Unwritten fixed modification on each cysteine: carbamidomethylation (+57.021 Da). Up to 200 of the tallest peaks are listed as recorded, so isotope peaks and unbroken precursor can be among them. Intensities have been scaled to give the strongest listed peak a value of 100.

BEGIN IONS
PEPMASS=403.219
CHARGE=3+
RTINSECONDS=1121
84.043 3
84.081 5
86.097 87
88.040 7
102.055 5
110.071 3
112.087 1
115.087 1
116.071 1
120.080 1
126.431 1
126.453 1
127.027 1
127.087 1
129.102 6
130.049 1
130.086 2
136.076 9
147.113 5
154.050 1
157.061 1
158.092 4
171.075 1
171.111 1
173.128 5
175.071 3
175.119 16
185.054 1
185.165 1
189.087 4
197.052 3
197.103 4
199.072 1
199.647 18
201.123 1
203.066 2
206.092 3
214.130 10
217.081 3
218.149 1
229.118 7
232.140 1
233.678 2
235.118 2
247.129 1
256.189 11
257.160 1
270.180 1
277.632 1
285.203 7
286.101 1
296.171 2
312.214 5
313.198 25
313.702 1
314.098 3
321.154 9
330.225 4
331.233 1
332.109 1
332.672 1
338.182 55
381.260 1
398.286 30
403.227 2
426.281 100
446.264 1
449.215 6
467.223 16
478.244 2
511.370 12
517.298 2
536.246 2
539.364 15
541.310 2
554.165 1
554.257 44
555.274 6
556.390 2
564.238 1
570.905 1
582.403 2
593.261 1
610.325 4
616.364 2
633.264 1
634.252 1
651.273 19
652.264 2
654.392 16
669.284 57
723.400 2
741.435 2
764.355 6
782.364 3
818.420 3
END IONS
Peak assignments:
m/z 175.12: y1
m/z 338.18: y2
m/z 467.22: y3
m/z 554.26: y4
m/z 277.63: y4^2
m/z 669.28: y5
m/z 782.36: y6
m/z 214.13: b2
m/z 313.20: b3
m/z 426.28: b4
m/z 539.36: b5
m/z 654.39: b6
m/z 158.09: y1-NH3
m/z 321.15: y2-NH3
m/z 449.22: y3-H2O
m/z 536.25: y4-H2O
m/z 651.27: y5-H2O
m/z 764.36: y6-H2O
m/z 197.10: b2-NH3
m/z 296.17: b3-NH3
m/z 285.20: a3
m/z 398.29: a4
m/z 511.37: a5
m/z 175.07: DS-CO internal
m/z 185.05: DS-H2O internal
m/z 189.09: SE-CO internal
m/z 199.07: SE-H2O internal
m/z 201.12: ID-CO internal
m/z 203.07: DS internal
m/z 217.08: SE internal
m/z 229.12: ID internal
m/z 314.10: DSE-H2O internal
m/z 332.11: DSE internal
m/z 84.04: imm E-H2O
m/z 86.10: imm L/I
m/z 88.04: imm D
m/z 102.06: imm E
m/z 112.09: imm R-NH3
m/z 136.08: imm Y
Best match: GRVIIDSEYR, very strong, 99%
PTMs: none | Formula: C52H86N16O17 | Bonds covered: 8 of 9 | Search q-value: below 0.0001 | Species: Sordaria macrospora | Order not fixed by the main ion series: G1-R2
Another precursor seems to contribute: VGPHSDVADLAK [z=3] - y1 147.11, y2 218.15, y3 331.23, y4 446.26, b5 478.24, y5 517.30, y6 616.36, y8 818.42

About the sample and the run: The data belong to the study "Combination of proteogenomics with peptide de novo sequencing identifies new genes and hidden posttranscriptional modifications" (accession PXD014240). Taxon: Sordaria macrospora. Proteolysis was carried out with trypsin.